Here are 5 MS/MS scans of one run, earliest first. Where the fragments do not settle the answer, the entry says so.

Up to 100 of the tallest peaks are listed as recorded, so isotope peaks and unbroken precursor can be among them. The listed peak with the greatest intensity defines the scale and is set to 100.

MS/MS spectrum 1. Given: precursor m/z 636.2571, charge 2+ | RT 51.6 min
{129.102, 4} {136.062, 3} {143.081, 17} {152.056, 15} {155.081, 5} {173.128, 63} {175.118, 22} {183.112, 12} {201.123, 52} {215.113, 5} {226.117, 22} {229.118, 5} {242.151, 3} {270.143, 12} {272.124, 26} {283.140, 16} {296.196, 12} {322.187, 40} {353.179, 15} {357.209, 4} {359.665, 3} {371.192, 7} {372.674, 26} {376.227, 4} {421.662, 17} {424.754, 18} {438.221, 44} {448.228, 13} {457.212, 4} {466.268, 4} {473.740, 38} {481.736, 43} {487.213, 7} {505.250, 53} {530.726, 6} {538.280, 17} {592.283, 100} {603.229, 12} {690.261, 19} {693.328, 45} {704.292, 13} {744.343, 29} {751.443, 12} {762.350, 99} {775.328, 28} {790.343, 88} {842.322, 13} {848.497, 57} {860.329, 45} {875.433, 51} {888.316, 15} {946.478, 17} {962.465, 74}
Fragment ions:
592.283: y6-98
173.128: a2
505.250: y5-98
201.123: b2
860.329: y8-98
693.328: y7-98
322.187: y2
175.118: y1
690.261: y6
448.228: y4-98
296.196: b3-18
183.112: b2-18
603.229: y5
487.213: y9-98(2+)
530.726: y10-98(2+)
Call: ISIS[+79.9663]TSGGS[+79.9663]FR, probability 0.99
Bond coverage: 5 of 10 | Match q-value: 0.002 | Species: Homo sapiens | Observed mass: 1270.500 Da

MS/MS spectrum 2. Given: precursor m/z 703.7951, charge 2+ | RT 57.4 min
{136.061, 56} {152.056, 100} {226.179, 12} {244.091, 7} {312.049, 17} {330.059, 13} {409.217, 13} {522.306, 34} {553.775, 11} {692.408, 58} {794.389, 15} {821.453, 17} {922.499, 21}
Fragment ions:
692.408: y6
522.306: y4
922.499: y8
821.453: y7
409.217: y3
553.775: y10-98(2+)
Call: SDS[+79.9663]DTEGLLFSR, probability 0.65; S[+79.9663]DSDTEGLLFSR, probability 0.35
Localization is not certain.
Species: Homo sapiens | Observed mass: 1405.576 Da

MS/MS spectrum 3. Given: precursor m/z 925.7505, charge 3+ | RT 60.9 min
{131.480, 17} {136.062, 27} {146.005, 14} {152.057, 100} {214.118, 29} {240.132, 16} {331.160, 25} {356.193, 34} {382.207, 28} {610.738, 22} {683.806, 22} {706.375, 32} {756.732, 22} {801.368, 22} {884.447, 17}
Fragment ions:
356.193: b5
706.375: y6
214.118: b3
683.806: y12-98(2+)
240.132: internal AAP
Call: AAAAAAAATMALAAPSS[+79.9663]PTPES[+79.9663]PTM[+15.9949]LTK, probability 0.25; AAAAAAAATMALAAPSSPT[+79.9663]PES[+79.9663]PTM[+15.9949]LTK, probability 0.10; AAAAAAAATMALAAPSS[+79.9663]PT[+79.9663]PESPTM[+15.9949]LTK, probability 0.10; AAAAAAAATMALAAPS[+79.9663]SPTPES[+79.9663]PTM[+15.9949]LTK, probability 0.05
Localization is not certain.
Observed mass: 2774.230 Da

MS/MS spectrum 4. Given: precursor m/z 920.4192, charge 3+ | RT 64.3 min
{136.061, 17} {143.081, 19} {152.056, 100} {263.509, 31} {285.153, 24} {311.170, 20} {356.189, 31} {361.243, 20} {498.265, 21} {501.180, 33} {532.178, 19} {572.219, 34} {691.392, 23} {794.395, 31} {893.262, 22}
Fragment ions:
356.189: b5
285.153: b4
498.265: b7
361.243: y3
143.081: b2
Call: AAAAAAAATMALAAPSS[+79.9663]PTPES[+79.9663]PTMLTK, probability 0.25; AAAAAAAATMALAAPSSPT[+79.9663]PES[+79.9663]PTMLTK, probability 0.10; AAAAAAAATMALAAPS[+79.9663]SPTPES[+79.9663]PTMLTK, probability 0.05; AAAAAAAATMALAAPSS[+79.9663]PT[+79.9663]PESPTMLTK, probability 0.05
Localization is not certain.
Observed mass: 2758.236 Da

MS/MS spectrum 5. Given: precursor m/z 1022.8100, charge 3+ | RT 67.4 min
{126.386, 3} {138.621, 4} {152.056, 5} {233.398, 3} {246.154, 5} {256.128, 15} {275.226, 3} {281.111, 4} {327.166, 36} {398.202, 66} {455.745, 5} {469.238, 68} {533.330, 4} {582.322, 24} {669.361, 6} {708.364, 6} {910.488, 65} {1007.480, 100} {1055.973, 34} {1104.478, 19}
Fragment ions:
1007.480: y26-98(2+)
469.238: b6
398.202: b5
910.488: y9
327.166: b4
582.322: b7
256.128: b3
669.361: b8
708.364: b9-18
455.745: y9(2+)
246.154: y2
Call: [+42.0106]-AAAAAALSGAGTPPAGGGAGGGGAGGGGS[+79.9663]PPGGWAVAR, probability 0.55
Observed mass: 3065.408 Da

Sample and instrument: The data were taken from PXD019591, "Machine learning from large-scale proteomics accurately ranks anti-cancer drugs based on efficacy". Derived from Homo sapiens. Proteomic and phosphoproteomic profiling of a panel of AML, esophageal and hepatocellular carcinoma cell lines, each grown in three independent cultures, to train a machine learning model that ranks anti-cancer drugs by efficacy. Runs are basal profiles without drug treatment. Sample conditions: material: cancer cell line. Peptides were generated by digestion with trypsin. Note that the instrument was Q Exactive Plus.